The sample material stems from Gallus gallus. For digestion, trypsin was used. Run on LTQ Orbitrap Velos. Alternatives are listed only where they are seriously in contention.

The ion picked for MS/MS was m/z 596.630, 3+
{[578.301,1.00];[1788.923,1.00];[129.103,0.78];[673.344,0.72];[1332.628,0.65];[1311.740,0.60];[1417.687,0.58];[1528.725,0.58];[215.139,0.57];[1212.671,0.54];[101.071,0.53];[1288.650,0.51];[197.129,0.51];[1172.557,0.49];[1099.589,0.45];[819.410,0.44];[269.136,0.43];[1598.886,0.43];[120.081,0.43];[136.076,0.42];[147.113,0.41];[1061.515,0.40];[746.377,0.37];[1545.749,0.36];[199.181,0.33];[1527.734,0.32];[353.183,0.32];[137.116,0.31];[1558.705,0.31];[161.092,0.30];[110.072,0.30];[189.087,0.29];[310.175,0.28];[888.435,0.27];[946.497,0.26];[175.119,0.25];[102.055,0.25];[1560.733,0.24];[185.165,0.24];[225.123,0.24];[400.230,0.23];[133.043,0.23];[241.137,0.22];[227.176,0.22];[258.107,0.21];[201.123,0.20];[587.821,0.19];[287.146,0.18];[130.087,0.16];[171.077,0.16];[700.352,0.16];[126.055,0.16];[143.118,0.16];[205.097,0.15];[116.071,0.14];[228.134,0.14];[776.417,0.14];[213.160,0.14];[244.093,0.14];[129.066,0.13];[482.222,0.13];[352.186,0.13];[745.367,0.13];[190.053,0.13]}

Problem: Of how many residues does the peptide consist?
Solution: It contains 15 residues.

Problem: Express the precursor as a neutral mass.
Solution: Computed: 1786.868 Da. Method: (m/z − 1.00728) × 3.

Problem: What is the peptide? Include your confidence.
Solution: ELQEVQDSLNAEREK (0.99)

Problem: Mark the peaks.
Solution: y1 = 147.11, y6 = 746.38, y8 = 946.50, y9 = 1061.52, y11 = 1288.65, y12 = 1417.69, y13 = 1545.75, y1-H2O = 129.10, y1-NH3 = 130.09, y10-NH3 = 1172.56, y12-H2O^2 = 700.35, y13-H2O = 1527.73, y13-NH3 = 1528.73, b2-H2O = 225.12, b3-H2O = 353.18, b4-H2O = 482.22, a1 = 102.06, a2 = 215.14, imm(Q) = 101.07

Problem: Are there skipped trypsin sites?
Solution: 1; cleavage was missed after R13.

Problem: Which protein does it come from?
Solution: Nucleoprotein TPR (TPR, A0A8V0ZIK0), residues 1323 to 1337.